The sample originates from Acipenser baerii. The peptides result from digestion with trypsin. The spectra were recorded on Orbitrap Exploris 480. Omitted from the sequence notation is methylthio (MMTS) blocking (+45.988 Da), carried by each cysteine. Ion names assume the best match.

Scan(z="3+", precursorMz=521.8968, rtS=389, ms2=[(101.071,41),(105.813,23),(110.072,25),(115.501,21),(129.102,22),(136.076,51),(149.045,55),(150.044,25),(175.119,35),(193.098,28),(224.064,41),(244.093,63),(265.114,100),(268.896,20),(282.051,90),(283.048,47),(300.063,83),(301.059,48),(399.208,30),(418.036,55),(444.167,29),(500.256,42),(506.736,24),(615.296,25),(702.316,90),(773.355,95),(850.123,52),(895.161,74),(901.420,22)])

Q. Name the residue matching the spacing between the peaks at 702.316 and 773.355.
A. Difference 71.039, in line with alanine (A) (residue mass 71.037).

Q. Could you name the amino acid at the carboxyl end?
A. Arginine (R).

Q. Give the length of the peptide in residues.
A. Residue count: 14.

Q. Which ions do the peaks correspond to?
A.
175.119,y1 +R
399.208,y3 +SH
500.256,y4 +T
702.316,y6 +SD
773.355,y7 +A
901.420,y8 +Q
244.093,b2 +DQ
101.071,immonium Q
110.072,immonium H
136.076,immonium Y

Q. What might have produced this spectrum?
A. DQAGYQQASDTSHR
Reliability: high

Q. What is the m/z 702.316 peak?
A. The peak at m/z 702.316 is assigned to y6, which represents the last 6 residues (SDTSHR), charge 1+.